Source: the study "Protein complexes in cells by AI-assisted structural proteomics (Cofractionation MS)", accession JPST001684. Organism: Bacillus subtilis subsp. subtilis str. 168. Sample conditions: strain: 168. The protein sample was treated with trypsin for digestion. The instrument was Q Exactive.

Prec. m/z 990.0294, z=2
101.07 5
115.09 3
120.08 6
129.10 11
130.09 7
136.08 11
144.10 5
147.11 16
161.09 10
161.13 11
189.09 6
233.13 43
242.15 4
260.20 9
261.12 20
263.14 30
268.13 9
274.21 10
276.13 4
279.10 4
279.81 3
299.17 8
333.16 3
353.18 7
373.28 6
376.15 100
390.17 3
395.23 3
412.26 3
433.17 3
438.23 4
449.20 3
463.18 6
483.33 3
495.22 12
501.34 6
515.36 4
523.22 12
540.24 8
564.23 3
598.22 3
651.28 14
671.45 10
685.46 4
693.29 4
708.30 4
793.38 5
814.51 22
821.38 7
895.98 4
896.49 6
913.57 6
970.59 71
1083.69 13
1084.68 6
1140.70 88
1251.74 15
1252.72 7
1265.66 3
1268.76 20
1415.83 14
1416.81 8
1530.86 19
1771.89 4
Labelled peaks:
* 147.11 = y1 +K
* 260.20 = y2 +L
* 373.28 = y3 +I
* 501.34 = y4 +Q
* 671.45 = y6 +GL
* 814.51 = y7 +E[Methyl]
* 913.57 = y8 +V
* 970.59 = y9 +G
* 1140.70 = y11 +GL
* 1268.76 = y12 +Q
* 1415.83 = y13 +F
* 1530.86 = y14 +D
* 895.98 = y16^2 +PY
* 189.09 = b2 +TS
* 564.23 = b5 +PYD
* 129.10 = y1-H2O
* 130.09 = y1-NH3
* 483.33 = y4-H2O
* 1251.74 = y12-NH3
* 268.13 = b3-H2O
* 693.29 = b6-H2O
* 161.09 = a2
* 233.13 = internal-PY-CO
* 242.15 = internal-LQ
* 261.12 = internal-PY
* 276.13 = internal-FQ
* 279.10 = internal-YD
* 299.17 = internal-QGL
* 333.16 = internal-FQG
* 376.15 = internal-PYD
* 412.26 = internal-GLQI
* 463.18 = internal-SPYD
* 523.22 = internal-PYDF
* 651.28 = internal-PYDFQ
* 708.30 = internal-PYDFQG
* 101.07 = Q immonium
* 120.08 = F immonium
* 136.08 = Y immonium
* 896.49 = y16^2 iso1
Putative peptide: TSPYDFQGLGVE[Methyl]GLQILK, fairly confident
Modified residues: methylation on E12 | Chemical formula: C91H143N21O28 | Precursor error: +1.6 ppm | Intensity explained: 78% | Bond coverage: 13 of 17 | Residues the ladder does not order: T1-S2, P3-Y4, G8-L9, G13-L14